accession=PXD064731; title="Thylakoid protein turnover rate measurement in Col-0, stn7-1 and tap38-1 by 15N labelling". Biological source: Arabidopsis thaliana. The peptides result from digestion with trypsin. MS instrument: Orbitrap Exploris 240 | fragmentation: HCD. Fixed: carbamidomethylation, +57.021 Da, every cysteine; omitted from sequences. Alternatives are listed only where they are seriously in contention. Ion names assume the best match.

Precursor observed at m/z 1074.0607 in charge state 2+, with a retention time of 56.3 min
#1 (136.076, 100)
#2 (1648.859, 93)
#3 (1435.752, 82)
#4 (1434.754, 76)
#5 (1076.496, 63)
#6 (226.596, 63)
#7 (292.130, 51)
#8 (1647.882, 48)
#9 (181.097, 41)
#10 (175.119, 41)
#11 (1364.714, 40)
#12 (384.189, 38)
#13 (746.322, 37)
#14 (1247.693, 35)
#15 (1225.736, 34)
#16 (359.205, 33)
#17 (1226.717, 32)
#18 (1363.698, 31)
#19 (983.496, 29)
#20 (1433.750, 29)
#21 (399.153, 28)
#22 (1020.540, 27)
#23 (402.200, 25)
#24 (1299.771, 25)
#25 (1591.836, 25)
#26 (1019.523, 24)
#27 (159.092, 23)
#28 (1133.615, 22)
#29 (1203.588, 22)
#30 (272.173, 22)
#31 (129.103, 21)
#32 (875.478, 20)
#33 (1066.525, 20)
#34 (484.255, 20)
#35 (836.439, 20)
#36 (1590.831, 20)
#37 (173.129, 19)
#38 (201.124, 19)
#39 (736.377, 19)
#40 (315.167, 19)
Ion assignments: 136.08 -> imm. Y, 175.12 -> y1, 384.19 -> b4-H2O, 359.21 -> y3, 1433.75 -> y13, 402.20 -> b4, 1019.52 -> y9, 272.17 -> y2, 173.13 -> a2, 201.12 -> b2, 315.17 -> b3
Possible identities: {"SLNSVGGVATEINAVNYVSPR": "90%"}
Precursor error: +2.3 ppm
Bond coverage: 8 of 20
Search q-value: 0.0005
Source protein: Photosystem II CP43 reaction center protein (psbC, P56778)
Position in protein: 403-423
Termini: one end was not made by the enzyme
Order taken from the database: S1-L2, V5-V8, A9-I12, N13-V18